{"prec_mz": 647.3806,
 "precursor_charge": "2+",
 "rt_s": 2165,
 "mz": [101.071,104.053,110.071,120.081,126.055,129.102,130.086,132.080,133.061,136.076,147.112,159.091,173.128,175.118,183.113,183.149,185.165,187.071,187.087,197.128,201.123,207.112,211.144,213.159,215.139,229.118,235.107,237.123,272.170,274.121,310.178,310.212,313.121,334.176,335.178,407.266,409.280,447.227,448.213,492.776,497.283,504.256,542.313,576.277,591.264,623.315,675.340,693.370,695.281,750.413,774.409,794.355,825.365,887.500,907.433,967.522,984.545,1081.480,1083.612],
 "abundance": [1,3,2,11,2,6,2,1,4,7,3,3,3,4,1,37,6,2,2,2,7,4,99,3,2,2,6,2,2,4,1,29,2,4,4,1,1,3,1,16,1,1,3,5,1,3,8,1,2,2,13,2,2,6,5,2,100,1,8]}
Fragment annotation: {"175.118": "y_1", "183.149": "a_2", "185.165": "int. LV-CO", "197.128": "int. VP", "201.123": "int. VE-CO", "211.144": "b_2", "213.159": "int. LV", "229.118": "int. VE", "310.212": "b_3", "407.266": "b_4", "409.280": "int. VPIV", "447.227": "y_4", "492.776": "y_9++", "542.313": "y_10++", "576.277": "y_5", "675.340": "y_6", "774.409": "y_7", "887.500": "y_8", "967.522": "y_9-NH3", "984.545": "y_9", "1083.612": "y_10"}
Rank 1: PLVPIVVENTGR (99%)
Precursor error: +1.1 ppm | Bonds covered: 8 of 11 | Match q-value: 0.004 | Precursor neutral mass: 1292.747 Da | Peptide ends: one end was not made by the enzyme

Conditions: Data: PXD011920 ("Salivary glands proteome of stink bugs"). Proteolysis was carried out with trypsin. Data were collected on Q Exactive Plus.